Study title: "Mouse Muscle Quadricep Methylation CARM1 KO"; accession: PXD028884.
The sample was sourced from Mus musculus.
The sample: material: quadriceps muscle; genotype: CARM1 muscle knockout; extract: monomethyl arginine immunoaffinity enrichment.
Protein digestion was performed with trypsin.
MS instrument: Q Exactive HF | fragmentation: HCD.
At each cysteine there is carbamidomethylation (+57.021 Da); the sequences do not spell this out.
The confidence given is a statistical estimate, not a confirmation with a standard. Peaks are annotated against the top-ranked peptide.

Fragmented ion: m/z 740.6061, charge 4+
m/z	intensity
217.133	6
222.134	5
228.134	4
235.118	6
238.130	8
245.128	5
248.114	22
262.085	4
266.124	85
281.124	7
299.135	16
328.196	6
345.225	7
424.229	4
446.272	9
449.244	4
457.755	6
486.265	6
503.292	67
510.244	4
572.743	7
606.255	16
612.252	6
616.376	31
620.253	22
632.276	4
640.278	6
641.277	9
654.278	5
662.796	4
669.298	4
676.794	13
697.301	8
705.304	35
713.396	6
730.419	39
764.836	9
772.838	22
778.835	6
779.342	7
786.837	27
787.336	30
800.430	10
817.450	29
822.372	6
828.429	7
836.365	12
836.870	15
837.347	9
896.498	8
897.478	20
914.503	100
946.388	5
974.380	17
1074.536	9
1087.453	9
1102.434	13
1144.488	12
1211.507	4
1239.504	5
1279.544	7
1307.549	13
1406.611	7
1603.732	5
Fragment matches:
y3 +GLR	345.225
y4 +T	446.272
y5 +G	503.292
y6 +L	616.376
y7 +N	730.419
y8 +S	817.450
y9 +P	914.503
y9^2+	457.755
y10 +C	1074.536
b3 +AGH	266.124
b5 +PF	510.244
b9	1102.434
b10 +H	1239.504
b10^2+	620.253
b11^2+ +L	676.794
b12^2+ +G	705.304
b13^2+ +Y	786.837
b14^2+ +V	836.365
y3-NH3	328.196
y5-NH3	486.265
y7-NH3	713.396
y8-NH3	800.430
y9-H2O	896.498
y9-NH3	897.478
y9-NH3^2+	449.244
b3-H2O	248.114
a3	238.130
a10	1211.507
int(PF-CO)	217.133
int(NL)	228.134
int(HP)	235.118
int(PF)	245.128
int(TC)	262.085
int(PSN-H2O)	281.124
int(PSN)	299.135
b13^2+ 13C	787.336
b14^2+ 13C	836.870
Top hit: AGHPFMW[Dioxidation]NEHLGYVLTCPSNLGTGLR
Confidence: 0.80
Other possibilities: another sequence or form, probability 0.20
Neutral mass: 2958.395 Da